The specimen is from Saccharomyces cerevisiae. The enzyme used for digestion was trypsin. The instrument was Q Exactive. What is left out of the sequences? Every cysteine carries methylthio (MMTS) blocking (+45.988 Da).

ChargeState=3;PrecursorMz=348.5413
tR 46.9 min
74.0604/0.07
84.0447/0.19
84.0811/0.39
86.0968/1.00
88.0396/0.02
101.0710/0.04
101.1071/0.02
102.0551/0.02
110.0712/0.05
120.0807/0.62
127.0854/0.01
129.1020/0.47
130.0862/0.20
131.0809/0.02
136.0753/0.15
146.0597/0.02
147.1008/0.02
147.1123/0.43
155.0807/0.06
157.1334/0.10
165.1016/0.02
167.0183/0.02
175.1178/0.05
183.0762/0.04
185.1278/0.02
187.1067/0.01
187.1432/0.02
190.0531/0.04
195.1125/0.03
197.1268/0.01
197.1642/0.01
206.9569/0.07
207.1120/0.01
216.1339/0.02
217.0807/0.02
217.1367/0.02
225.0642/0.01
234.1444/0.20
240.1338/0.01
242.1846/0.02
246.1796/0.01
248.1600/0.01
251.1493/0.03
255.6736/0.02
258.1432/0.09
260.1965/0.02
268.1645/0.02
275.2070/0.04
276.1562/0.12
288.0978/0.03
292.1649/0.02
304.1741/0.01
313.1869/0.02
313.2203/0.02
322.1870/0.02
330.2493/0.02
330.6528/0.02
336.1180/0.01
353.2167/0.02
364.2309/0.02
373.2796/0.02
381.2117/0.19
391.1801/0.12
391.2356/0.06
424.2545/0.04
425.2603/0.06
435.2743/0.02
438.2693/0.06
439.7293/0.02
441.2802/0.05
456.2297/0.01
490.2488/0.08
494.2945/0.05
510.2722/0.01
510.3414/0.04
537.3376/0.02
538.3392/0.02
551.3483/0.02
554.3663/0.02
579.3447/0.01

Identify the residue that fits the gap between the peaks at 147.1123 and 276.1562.
The difference is 129.0439, which corresponds to glutamate (E), residue mass 129.0426.

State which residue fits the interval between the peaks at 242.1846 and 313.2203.
The match is alanine (A): gap 71.0357, residue mass 71.0371.

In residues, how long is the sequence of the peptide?
Residues: 9.

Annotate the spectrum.
| m/z | ion |
|---|---|
| 74.0604 | y1 2+ |
| 84.0447 | immonium E-H2O |
| 84.0811 | immonium K-NH3 |
| 86.0968 | immonium L/I |
| 88.0396 | immonium D |
| 101.0710 | immonium Q |
| 101.1071 | a1 |
| 102.0551 | immonium E |
| 129.1020 | y1-H2O |
| 130.0862 | y1-NH3 |
| 147.1123 | y1 |
| 242.1846 | b2 |
| 258.1432 | y2-H2O |
| 276.1562 | y2 |
| 313.1869 | IAQ internal |
| 313.2203 | b3 |
| 391.1801 | y3 |
| 424.2545 | b4-NH3 |
| 441.2802 | b4 |
| 490.2488 | y4 |
| 537.3376 | b5-NH3 |
| 554.3663 | b5 |

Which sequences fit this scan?
KIAQLVDEK
Posterior probability: 0.99

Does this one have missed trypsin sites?
Number missed: 1, directly after K1.

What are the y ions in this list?
y1, y2, y3 and y4.

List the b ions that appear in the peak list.
b2, b3, b4 and b5.